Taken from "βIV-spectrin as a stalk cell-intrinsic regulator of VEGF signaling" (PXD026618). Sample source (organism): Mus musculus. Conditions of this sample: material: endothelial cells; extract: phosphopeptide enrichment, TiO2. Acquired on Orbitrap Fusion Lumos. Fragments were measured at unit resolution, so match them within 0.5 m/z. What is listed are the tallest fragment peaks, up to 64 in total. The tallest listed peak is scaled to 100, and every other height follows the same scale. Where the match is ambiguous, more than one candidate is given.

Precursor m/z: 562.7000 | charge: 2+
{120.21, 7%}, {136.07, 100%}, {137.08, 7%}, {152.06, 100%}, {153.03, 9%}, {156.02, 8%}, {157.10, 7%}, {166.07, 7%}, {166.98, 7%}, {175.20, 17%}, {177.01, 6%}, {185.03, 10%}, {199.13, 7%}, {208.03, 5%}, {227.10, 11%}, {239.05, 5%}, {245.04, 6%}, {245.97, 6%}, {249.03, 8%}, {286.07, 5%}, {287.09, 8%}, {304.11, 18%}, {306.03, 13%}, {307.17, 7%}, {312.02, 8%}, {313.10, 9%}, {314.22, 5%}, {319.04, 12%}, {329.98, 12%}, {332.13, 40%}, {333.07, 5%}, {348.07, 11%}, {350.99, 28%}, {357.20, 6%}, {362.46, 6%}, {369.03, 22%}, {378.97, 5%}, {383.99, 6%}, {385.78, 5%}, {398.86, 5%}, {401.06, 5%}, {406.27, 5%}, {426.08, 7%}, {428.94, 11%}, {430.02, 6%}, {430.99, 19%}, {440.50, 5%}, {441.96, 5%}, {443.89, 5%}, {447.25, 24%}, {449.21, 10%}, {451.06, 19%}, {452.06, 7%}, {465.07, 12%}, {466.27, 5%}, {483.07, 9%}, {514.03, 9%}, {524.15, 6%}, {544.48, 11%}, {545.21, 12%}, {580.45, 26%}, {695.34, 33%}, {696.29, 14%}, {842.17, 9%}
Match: S(ph)DFDEFER
ID confidence: confident, 99%
Formula: C45H62N11O21P; Precursor error: -0.4 ppm; Matched intensity: 30%; From protein: Splicing factor U2AF 65 kDa subunit (U2af2, P26369); Protein positions: 2-9; Organism: Mus musculus; Residues whose order the peaks leave open: S1-D2
Labelled peaks:
175.20 y1+ +R
304.11 y2+ +E
451.06 y3+ +F
580.45 y4+ +E
695.34 y5+ +D
842.17 y6+ +F
545.21 b4+
287.09 y2-NH3+
185.03 b2-H3PO4+
332.13 b3-H3PO4+
447.25 b4-H3PO4+
514.03 precursor-H3PO4++
120.21 imm. F
452.06 y3+ isotope
696.29 y5+ isotope